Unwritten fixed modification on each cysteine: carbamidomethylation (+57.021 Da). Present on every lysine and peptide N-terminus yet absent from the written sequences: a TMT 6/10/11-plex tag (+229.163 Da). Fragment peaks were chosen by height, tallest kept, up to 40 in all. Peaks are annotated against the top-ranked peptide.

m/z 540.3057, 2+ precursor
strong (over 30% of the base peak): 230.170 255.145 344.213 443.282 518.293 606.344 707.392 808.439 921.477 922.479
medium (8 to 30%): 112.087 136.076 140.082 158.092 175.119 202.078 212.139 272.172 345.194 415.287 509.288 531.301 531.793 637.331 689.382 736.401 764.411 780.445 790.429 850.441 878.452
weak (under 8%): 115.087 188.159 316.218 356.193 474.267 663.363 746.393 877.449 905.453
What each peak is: 175.119 [y1+ +R], 272.172 [y2+ +P], 474.267 [y4+ +TT], 637.331 [y5+ +Y], 736.401 [y6+ +V], 344.213 [b1+ +N], 443.282 [b2+ +V], 606.344 [b3+ +Y], 707.392 [b4+ +T], 808.439 [b5+ +T], 158.092 [y1-NH3+], 255.145 [y2-NH3+], 356.193 [y3-NH3+], 689.382 [b4-H2O+], 790.429 [b5-H2O+], 316.218 [a1+], 415.287 [a2+], 780.445 [a5+], 531.301 [parent-H2O++], 531.793 [parent-NH3++], 112.087 [imm(R-NH3)], 136.076 [imm(Y)], 230.170 [whole tag]
Candidates:
  NVYTTPR (prob. 99%)
Chemical formula: C45[13C]4H79N12[15N]O14 | Theoretical neutral mass: 1078.5974 Da | Precursor mass error: -0.5 ppm | Share of listed intensity explained: 59% | Cleavages seen: 6 of 6 | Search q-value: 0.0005 | Measured neutral mass: 1078.597 Da

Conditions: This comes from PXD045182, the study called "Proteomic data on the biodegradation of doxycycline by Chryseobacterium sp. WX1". Sampled organism(s): Chryseobacterium sp. P567. Sample details: strain: WX1; material: cells; time: 24 h; medium: doxycycline degradation medium. Digestion protease: trypsin. The mass spectrometer used was Orbitrap Exploris 480, with HCD as the fragmentation method.